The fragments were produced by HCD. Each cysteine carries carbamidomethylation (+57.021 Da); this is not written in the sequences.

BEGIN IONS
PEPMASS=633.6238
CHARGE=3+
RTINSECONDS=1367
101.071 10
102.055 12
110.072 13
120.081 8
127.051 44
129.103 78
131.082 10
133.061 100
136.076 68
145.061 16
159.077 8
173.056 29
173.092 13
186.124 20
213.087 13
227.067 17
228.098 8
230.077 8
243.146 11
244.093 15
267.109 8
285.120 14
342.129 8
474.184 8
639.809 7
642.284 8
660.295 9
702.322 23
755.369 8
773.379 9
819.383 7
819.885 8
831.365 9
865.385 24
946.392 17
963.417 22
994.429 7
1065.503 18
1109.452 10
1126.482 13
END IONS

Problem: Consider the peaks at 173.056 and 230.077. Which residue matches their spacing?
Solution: Spacing 57.021 -> glycine (G), residue mass 57.021.

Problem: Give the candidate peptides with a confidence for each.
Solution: GDGTGGKSIYGERFPDEN
Probability correct: 99%
Other contenders: none

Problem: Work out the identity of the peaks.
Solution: 102.055 is imm E; 120.081 is imm F; 131.082 is int GT-CO; 133.061 is y1+; 136.076 is imm Y; 145.061 is a2+; 159.077 is int GT; 173.056 is b2+; 186.124 is int GK; 213.087 is int PD; 230.077 is b3+; 243.146 is int GGK; 244.093 is y2-H2O+; 342.129 is int PDE; 474.184 is y4+; 639.809 is b13++; 642.284 is b8-H2O+; 660.295 is b8+; 755.369 is b9-H2O+; 773.379 is b9+; 819.383 is b16++; 819.885 is b16++ iso1; 946.392 is y8-NH3+; 963.417 is y8+; 1109.452 is y9-NH3+; 1126.482 is y9+

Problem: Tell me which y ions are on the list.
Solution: y1, y4, y8 and y9.

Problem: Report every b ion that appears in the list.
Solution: b2, b3, b8, b9, b13 and b16.

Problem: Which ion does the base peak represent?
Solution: The ion at m/z 133.061 is y1+, corresponding to the last residue (N), charge 1+.